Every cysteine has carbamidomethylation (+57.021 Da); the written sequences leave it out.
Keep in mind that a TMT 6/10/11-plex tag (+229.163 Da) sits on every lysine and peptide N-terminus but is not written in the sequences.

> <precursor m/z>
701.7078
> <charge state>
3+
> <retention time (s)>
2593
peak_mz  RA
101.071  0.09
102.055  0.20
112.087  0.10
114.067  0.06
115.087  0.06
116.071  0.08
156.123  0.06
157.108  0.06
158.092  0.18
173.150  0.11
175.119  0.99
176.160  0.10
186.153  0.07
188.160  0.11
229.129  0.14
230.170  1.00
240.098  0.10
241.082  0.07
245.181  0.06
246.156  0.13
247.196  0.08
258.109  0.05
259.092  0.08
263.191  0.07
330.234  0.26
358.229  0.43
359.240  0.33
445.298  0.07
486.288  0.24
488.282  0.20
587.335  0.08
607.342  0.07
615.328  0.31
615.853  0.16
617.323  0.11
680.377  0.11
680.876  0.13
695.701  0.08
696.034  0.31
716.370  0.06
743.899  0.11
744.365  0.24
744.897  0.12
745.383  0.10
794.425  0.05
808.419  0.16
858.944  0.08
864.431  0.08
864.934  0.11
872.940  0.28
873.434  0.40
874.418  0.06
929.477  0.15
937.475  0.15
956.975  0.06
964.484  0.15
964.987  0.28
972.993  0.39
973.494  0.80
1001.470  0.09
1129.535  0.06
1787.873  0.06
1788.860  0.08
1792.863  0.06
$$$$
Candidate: QQEEEQQKEELAR
Confidence: secure, 99%
Modifications: only the fixed ones
Calculated monoisotopic mass: 2102.1010 Da
Precursor error: +0.3 ppm
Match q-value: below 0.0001
Taxon: Mus musculus
Neutral mass: 2102.102 Da
Residues whose order the peaks leave open: none
Fragment matches:
175.119,y1
246.156,y2
359.240,y3
488.282,y4
617.323,y5
615.853,y8(2+)
680.377,y9(2+)
744.897,y10(2+)
873.434,y12(2+)
358.229,b1
486.288,b2
615.328,b3
744.365,b4
1001.470,b6
1129.535,b7
743.899,b8(2+)
808.419,b9(2+)
872.940,b10(2+)
929.477,b11(2+)
157.108,y1-H2O
158.092,y1-NH3
229.129,y2-NH3
607.342,y8-NH3(2+)
864.934,y12-NH3(2+)
864.431,b10-NH3(2+)
330.234,a1
587.335,a3
695.701,prec-H2O(3+)
696.034,prec-NH3(3+)
240.098,internal QE-H2O
241.082,internal EE-H2O
258.109,internal QE
259.092,internal EE
101.071,imm Q
102.055,imm E
112.087,imm R-NH3
230.170,cleaved tag
680.876,y9(2+) 13C

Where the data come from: Species sampled: Mus musculus. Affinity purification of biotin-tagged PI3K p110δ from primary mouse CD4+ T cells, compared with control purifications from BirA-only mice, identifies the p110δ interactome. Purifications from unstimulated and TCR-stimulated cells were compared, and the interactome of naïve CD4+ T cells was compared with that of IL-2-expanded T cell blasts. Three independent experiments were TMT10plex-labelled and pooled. Recorded for this sample: material: CD4+ T cell blasts; extract: streptavidin affinity purification; mixed: p110δ-AviTag vs control pull-down, unstimulated vs TCR-stimulated. Digested with trypsin. The mass spectrometer used was Q Exactive Plus, with HCD as the fragmentation method.